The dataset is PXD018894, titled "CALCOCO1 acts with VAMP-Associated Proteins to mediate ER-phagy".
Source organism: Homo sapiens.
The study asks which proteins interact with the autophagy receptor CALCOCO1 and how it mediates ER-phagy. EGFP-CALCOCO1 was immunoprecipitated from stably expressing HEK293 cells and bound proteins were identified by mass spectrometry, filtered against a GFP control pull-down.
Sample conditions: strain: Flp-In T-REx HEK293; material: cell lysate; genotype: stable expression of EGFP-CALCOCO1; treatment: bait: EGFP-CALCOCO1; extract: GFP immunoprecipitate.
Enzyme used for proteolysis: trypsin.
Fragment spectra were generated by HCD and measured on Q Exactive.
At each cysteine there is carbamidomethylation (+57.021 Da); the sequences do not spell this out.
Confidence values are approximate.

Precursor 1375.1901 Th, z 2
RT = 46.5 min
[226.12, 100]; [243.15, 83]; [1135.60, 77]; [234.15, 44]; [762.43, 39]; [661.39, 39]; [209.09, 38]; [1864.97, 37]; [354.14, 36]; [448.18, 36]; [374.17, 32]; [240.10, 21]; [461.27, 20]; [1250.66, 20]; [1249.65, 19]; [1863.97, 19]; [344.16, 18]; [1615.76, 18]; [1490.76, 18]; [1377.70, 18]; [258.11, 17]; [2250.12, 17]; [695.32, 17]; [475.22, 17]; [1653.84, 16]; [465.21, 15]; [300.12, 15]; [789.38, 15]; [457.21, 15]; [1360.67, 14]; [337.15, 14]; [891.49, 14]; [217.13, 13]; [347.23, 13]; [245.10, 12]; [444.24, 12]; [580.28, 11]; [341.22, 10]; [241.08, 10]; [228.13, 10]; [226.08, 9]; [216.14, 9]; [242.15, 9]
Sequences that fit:
1) EQNKPDSSPLYIQNPFETSLNISK [99%]
PTMs: none; Precursor mass error: +1.8 ppm; Share of listed intensity explained: 71%; Cleavages seen: 14 of 23; Protein match: Poly(A) RNA polymerase, mitochondrial (MTPAP, Q9NVV4); Protein positions: 465-488; Protein's organism: Homo sapiens
Peaks accounted for:
243.15 → int. NK
1135.60 → y10
234.15 → y2
762.43 → y7
661.39 → y6
1864.97 → y16 M+1
354.14 → b3-H2O
374.17 → int. PFE
240.10 → b2-H2O
461.27 → y4
1250.66 → y11 M+1
1249.65 → y11
1863.97 → y16
344.16 → a3
1490.76 → y13
1377.70 → y12
258.11 → b2
2250.12 → y20
475.22 → int. PFET
1653.84 → y14
300.12 → int. PDS
1360.67 → y12-NH3
891.49 → y8
347.23 → y3
444.24 → y4-NH3
580.28 → b5-NH3
341.22 → int. LNI
241.08 → b2-NH3
228.13 → int. LN
216.14 → y2-H2O
242.15 → int. IQ